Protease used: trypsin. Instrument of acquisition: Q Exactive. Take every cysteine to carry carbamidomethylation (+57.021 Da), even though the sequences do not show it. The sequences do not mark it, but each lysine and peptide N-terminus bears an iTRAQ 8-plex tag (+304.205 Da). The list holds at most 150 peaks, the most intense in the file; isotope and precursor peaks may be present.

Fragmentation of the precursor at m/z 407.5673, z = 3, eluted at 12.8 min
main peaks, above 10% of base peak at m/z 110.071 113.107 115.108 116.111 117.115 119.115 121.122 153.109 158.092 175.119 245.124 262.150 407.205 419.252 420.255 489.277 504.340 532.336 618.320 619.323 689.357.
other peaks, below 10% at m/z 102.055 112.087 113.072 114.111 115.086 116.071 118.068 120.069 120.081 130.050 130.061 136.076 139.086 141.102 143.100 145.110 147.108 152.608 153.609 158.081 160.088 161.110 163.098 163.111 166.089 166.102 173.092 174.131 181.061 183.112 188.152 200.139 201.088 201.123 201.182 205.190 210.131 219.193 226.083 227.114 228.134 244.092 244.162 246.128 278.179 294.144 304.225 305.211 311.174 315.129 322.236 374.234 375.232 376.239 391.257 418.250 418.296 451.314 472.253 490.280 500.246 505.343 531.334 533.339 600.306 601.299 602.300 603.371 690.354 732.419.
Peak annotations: [(102.055, "imm(E)"), (112.087, "imm(R-NH3)"), (113.107, "reporter ion"), (114.111, "reporter ion"), (115.108, "reporter ion"), (116.111, "reporter ion"), (117.115, "reporter ion"), (119.115, "reporter ion"), (121.122, "reporter ion"), (158.092, "y1-NH3"), (173.092, "int(AE-CO)"), (175.119, "y1"), (183.112, "int(IS-H2O)"), (200.139, "int(NI-CO)"), (201.088, "int(AE)"), (201.123, "int(IS)"), (226.083, "int(EN-H2O)"), (228.134, "int(NI)"), (244.092, "int(EN)"), (245.124, "y2-NH3"), (246.128, "y2-NH3 isotope"), (262.150, "y2"), (305.211, "intact tag"), (315.129, "int(AEN)"), (375.232, "y3"), (376.239, "y3 isotope"), (391.257, "a1"), (419.252, "b1"), (420.255, "b1 isotope"), (472.253, "y4-NH3"), (489.277, "y4"), (490.280, "y4 isotope"), (504.340, "a2"), (505.343, "a2 isotope"), (532.336, "b2"), (533.339, "b2 isotope"), (600.306, "y5-H2O"), (601.299, "y5-NH3"), (602.300, "y5-NH3 isotope"), (603.371, "b3"), (618.320, "y5"), (619.323, "y5 isotope"), (689.357, "y6"), (732.419, "b4")]
Likeliest peptide: NLAENISR, high
Modifications: only the fixed ones; Monoisotopic mass: 1219.6828 Da; Precursor error: -2.2 ppm; Neutral mass: 1219.680 Da; Residues the ladder does not order: none